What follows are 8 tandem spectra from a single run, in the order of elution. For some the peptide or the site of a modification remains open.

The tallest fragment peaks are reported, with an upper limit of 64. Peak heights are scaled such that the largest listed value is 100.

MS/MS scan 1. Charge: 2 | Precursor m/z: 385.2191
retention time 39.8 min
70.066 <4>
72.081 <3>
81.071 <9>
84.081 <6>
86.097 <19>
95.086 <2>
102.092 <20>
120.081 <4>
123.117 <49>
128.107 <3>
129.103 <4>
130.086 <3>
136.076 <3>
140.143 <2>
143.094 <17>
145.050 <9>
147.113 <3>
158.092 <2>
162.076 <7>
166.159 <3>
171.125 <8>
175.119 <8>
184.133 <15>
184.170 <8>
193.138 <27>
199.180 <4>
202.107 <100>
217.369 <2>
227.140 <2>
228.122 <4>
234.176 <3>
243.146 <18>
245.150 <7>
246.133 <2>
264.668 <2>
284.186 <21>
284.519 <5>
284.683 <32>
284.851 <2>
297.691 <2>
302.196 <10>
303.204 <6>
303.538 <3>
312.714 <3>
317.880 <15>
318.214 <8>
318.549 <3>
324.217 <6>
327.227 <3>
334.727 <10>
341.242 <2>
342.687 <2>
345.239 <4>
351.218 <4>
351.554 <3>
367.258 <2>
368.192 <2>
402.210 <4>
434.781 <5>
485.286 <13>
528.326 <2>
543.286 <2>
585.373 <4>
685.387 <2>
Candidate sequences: unidentified

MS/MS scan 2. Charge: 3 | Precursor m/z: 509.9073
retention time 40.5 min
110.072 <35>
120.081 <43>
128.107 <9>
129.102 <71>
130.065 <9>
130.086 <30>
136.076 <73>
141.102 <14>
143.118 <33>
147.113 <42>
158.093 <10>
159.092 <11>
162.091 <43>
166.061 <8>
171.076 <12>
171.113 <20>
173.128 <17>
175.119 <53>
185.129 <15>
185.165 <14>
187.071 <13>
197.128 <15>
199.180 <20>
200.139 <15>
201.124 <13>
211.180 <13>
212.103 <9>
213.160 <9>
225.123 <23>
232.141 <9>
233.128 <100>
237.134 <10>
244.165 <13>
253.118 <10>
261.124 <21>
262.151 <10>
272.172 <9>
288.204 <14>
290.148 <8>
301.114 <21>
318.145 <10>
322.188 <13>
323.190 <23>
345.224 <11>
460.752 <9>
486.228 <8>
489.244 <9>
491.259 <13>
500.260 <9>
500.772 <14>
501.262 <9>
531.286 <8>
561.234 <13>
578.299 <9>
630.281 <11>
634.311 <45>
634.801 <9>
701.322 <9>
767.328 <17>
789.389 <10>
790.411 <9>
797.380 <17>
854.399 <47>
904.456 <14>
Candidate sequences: {"[Delta:H(2)C(2)]-AYGENIGYSEKDR": "probable"}
Modified residues: an acetaldehyde adduct on the N-terminus
Bonds covered: 8 of 12
From protein: Sodium/potassium-transporting ATPase subunit beta-1 (Atp1b1, P14094)
Assigned peaks:
mz,ion
233.128,a2
136.076,Y immonium
175.119,y1
854.399,y7
634.311,y5
301.114,internal GEN
261.124,b2
797.380,y6
561.234,b5
158.093,y1-NH3
318.145,b3
290.148,y2

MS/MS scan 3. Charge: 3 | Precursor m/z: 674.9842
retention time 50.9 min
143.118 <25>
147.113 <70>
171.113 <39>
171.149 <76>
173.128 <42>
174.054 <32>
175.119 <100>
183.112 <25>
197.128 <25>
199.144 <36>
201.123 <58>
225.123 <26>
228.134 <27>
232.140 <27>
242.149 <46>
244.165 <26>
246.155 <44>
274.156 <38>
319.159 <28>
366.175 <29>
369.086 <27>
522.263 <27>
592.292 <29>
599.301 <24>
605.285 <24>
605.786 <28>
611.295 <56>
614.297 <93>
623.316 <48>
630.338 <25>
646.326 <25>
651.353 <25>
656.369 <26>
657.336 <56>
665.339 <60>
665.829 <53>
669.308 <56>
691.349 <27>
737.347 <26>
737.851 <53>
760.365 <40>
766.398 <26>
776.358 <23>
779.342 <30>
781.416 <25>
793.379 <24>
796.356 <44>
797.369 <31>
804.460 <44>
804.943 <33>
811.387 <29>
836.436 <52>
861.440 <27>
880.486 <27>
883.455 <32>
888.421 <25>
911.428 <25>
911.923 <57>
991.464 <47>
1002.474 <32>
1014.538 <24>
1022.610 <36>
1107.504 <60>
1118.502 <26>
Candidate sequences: {"[Delta:H(2)C(2)]-QFEHLDPQNQHTFEAR": "favoured"}
Assigned peaks:
mz,ion
175.119,y1
614.297,y10++
669.308,p-NH3+++
623.316,y5
246.155,y2
796.356,b6
760.365,y6
274.156,a2
1002.474,y8
779.342,b6-NH3
366.175,internal HLD
605.786,y10-NH3++
522.263,y4
1118.502,b9-NH3
888.421,y7
605.285,y10-H2O++

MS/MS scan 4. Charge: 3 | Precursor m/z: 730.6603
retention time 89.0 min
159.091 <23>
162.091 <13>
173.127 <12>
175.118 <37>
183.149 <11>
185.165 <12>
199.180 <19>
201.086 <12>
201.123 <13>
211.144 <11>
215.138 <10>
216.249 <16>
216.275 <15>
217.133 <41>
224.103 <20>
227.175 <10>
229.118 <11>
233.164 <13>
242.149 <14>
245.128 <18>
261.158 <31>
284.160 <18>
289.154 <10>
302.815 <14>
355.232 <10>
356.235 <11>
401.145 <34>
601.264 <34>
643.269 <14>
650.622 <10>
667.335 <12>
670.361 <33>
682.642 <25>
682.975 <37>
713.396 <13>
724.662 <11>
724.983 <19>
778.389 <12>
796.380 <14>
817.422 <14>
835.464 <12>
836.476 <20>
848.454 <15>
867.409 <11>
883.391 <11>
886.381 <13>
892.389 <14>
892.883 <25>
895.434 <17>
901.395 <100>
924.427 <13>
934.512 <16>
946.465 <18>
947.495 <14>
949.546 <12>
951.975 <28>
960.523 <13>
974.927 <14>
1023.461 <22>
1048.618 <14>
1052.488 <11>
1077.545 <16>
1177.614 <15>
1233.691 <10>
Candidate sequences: {"GSPFPEVAESVQQELESYR with a calcium ion in place of two protons (+37.947 Da); the site is not settled": "uncertain"}
Assigned peaks:
mz,ion
901.395,y15++
682.975,y17+++ M+1
175.118,y1
892.883,y15-NH3++
682.642,y17+++
1023.461,y17++
224.103,b3-H2O
724.983,p-NH3+++
892.389,y15-H2O++
974.927,y16++
796.380,y6
924.427,y7
667.335,y5
1052.488,y8
724.662,p-H2O+++

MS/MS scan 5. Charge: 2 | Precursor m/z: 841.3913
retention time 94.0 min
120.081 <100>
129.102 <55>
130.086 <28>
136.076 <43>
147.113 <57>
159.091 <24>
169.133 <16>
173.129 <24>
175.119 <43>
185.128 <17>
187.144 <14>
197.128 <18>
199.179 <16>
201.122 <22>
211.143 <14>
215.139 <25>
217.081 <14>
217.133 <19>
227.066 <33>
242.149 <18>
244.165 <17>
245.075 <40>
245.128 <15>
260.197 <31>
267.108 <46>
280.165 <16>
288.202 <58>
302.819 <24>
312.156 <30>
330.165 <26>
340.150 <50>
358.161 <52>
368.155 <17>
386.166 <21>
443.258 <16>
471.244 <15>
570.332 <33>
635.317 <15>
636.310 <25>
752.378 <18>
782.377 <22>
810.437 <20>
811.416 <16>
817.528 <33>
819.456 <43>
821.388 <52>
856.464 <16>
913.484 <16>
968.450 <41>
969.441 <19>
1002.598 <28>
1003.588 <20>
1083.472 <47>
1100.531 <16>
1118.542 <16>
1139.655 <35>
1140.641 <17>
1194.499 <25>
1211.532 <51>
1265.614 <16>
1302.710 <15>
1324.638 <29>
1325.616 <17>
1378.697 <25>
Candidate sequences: {"[Acetyl]-DSLLQDGEFTMDLR": "probable"}
Modified residues: acetylation on the N-terminus
Elemental formula: C71H112N18O27S
Bonds covered: 8 of 13
From protein: Profilin-1 (Pfn1, P62962)
Assigned peaks:
mz,ion
120.081,F immonium
288.202,y2
358.161,b3
1211.532,y10
340.150,b3-H2O
1083.472,y9
175.119,y1
968.450,y8
245.075,b2
227.066,b2-H2O
330.165,a3
1194.499,y10-NH3
635.317,y5
471.244,b4
217.081,a2

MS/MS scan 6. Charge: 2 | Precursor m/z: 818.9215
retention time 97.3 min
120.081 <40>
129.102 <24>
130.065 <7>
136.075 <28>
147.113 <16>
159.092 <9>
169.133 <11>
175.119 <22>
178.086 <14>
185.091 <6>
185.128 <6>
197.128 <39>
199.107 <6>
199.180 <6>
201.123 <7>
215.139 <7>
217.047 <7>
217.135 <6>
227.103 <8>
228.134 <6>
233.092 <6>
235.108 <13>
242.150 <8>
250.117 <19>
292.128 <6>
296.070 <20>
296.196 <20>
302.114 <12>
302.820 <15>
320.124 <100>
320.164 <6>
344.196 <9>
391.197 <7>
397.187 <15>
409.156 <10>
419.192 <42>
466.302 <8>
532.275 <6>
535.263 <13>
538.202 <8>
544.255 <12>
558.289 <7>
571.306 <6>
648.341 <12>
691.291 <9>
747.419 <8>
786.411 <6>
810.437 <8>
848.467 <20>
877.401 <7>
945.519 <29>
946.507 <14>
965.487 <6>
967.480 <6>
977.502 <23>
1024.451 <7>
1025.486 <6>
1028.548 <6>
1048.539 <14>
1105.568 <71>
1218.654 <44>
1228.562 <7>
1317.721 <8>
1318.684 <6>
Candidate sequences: {"[Acetyl]-YNVLGAETVLTQMR": "probable"}
Modified residues: acetylation on the N-terminus
Elemental formula: C71H117N19O23S
Bonds covered: 10 of 13
From protein: Heterogeneous nuclear ribonucleoprotein U-like protein 2 (Hnrnpul2, Q00PI9)
Assigned peaks:
mz,ion
320.124,b2
1105.568,y10
1218.654,y11
419.192,b3
197.128,internal LT-H2O
136.075,Y immonium
977.502,y8
175.119,y1
848.467,y7
178.086,a1
1048.539,y9
535.263,y4
648.341,y5
302.114,b2-H2O
1317.721,y12
242.150,internal LGA
747.419,y6
391.197,a3
201.123,internal TV
215.139,internal LT
532.275,b4
292.128,a2

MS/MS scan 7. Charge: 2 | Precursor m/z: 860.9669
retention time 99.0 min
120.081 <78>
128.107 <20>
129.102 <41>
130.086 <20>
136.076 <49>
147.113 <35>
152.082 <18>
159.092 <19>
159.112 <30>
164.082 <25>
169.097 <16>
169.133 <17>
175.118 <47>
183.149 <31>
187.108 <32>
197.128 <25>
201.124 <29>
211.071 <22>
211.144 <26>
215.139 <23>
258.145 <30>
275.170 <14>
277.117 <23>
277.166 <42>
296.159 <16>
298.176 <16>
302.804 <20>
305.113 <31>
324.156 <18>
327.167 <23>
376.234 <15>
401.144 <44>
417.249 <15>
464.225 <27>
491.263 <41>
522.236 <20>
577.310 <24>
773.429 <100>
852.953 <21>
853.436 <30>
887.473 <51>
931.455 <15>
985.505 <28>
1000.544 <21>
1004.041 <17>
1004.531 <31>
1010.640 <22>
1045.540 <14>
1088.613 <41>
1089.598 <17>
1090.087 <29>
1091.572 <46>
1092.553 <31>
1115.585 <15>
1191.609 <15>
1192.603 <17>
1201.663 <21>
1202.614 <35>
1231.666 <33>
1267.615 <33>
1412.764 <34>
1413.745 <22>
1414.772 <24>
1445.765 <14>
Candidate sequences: {"[Delta:H(2)C(2)]-HLVDPIDDIFLAAQK": "probable"}
Modified residues: an acetaldehyde adduct on the N-terminus
Bonds covered: 9 of 14
From protein: D-glutamate cyclase, mitochondrial (Dglucy, Q8BH86)
Assigned peaks:
mz,ion
120.081,F immonium
277.166,b2
491.263,b4
129.102,y1-H2O
147.113,y1
258.145,y2-NH3
164.082,b1
130.086,y1-NH3
1192.603,b10 M+1
1191.609,b10
931.455,b8
376.234,b3
417.249,y4
275.170,y2

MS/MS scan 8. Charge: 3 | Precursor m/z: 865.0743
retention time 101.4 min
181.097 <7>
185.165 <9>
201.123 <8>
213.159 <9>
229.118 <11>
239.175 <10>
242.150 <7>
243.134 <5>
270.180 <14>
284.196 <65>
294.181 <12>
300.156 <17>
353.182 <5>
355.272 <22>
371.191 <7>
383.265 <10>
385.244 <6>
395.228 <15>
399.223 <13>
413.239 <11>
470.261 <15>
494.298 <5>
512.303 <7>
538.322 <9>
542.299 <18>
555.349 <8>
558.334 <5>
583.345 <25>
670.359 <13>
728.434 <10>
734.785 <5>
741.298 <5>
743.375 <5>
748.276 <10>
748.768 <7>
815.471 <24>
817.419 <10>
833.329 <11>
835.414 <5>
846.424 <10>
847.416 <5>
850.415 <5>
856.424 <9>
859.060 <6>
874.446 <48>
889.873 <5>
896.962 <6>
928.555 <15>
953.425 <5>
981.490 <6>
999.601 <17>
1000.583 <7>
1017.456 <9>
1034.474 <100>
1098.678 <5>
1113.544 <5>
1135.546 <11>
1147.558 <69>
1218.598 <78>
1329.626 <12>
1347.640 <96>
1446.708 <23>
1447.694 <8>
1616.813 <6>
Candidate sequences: {"YC[Carbamidomethyl]TFNDDIQGTAAVALSGLLAAQR and a potassium ion in place of a proton (+37.956 Da), position not fixed by the fragments": "uncertain"}
Assigned peaks:
mz,ion
815.471,y8
999.601,y10
928.555,y9
1135.546,y22++
728.434,y7
896.962,y18++
859.060,p-H2O+++
558.334,y5
1098.678,y11

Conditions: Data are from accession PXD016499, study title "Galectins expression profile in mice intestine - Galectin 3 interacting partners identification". The biological source of the sample is Mus musculus. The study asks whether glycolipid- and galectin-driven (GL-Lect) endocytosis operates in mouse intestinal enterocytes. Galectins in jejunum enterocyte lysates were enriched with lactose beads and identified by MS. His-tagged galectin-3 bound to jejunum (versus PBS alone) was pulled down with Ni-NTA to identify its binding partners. Sample details: strain: C57BL/6; material: jejunum enterocytes. The proteins had been digested by trypsin. Fragment ions were generated by HCD.